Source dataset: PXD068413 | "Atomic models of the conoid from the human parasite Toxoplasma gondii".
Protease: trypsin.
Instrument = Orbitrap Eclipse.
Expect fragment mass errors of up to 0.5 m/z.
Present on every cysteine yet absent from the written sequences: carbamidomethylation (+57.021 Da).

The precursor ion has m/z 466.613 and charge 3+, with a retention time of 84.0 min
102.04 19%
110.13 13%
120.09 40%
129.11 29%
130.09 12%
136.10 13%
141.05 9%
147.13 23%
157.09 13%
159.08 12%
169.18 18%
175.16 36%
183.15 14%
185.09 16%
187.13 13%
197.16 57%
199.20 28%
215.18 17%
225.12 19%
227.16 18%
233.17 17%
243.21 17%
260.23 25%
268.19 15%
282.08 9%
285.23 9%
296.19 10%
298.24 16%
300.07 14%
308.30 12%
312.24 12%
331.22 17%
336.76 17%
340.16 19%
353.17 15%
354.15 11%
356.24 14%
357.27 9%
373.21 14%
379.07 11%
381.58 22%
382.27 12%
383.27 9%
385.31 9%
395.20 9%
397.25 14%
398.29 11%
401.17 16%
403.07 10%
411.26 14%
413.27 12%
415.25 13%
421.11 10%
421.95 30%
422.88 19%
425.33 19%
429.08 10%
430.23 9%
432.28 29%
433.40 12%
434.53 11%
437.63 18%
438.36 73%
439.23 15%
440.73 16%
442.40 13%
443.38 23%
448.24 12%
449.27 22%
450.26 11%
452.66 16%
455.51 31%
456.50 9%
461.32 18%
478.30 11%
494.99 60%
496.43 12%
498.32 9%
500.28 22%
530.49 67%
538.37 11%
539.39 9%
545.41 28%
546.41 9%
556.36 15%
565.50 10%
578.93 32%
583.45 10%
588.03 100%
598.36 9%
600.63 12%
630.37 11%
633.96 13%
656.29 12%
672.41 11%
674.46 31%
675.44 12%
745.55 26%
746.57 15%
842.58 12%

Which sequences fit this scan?
LLELSPAELTALK (confidence 98%)

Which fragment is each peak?
129.11 (y1-18); 147.13 (y1); 199.20 (a2); 227.16 (b2); 243.21 (y2-17); 260.23 (y2); 331.22 (y3); 356.24 (b3); 373.21 (y7^2); 415.25 (y4-17); 421.95 (y8^2); 432.28 (y4); 433.40 (y4 M+1); 538.37 (b5-18); 545.41 (y5); 546.41 (y5 M+1); 556.36 (b5); 674.46 (y6); 675.44 (y6 M+1); 745.55 (y7); 746.57 (y7 M+1); 842.58 (y8)

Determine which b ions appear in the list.
b2, b3 and b5.

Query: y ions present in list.
y1, y2, y3, y4, y5, y6, y7 and y8.